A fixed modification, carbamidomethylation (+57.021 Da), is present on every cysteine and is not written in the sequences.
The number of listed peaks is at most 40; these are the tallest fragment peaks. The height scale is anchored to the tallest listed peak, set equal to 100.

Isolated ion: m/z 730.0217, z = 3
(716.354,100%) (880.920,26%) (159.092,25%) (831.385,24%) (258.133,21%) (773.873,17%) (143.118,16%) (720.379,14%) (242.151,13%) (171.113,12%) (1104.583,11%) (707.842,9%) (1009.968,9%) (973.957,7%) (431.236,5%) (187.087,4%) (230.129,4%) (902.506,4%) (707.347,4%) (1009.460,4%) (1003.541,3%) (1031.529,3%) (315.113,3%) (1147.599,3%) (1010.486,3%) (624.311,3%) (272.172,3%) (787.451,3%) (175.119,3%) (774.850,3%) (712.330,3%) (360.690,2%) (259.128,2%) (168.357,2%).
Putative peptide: GIAWVDDPSNANIDYERPR (99%)
Mods: none; Elemental formula: C95H142N28O32; Calculated monoisotopic mass: 2187.0345 Da; Error: +4.0 ppm; Protein match: tRNA(Ile)-lysidine synthase (tilS, Q57BI8); Protein positions: 182-200; Species: Brucella abortus; Precursor neutral mass: 2187.043 Da
Peak labels: 716.354 [y12(2+)], 880.920 [y15(2+)], 159.092 [imm(W)], 831.385 [y14(2+)], 773.873 [y13(2+)], 143.118 [a2], 720.379 [y5], 242.151 [b3], 171.113 [b2], 707.842 [y12-17(2+)], 973.957 [y16(2+)], 707.347 [y12-18(2+)], 624.311 [y10(2+)], 272.172 [y2], 175.119 [y1], 360.690 [y5(2+)]

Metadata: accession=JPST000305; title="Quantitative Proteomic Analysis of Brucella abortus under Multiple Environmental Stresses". In terms of species, the sample is from Brucella abortus. Brucella abortus was exposed for 3 h to seven single stresses (serum, nutrient starvation, acid/heat/salt/osmotic, peroxide/nitric oxide, oxygen deficiency, iron limitation, polymyxin B) and a combined multi-stress, then compared with a control grown in tryptic soy broth. Label-free proteomics quantified the proteome changes, with two biological and two technical replicates per condition. Conditions of this sample: strain: 104-M; material: cells. Cleaved with trypsin. These spectra were measured on Q Exactive.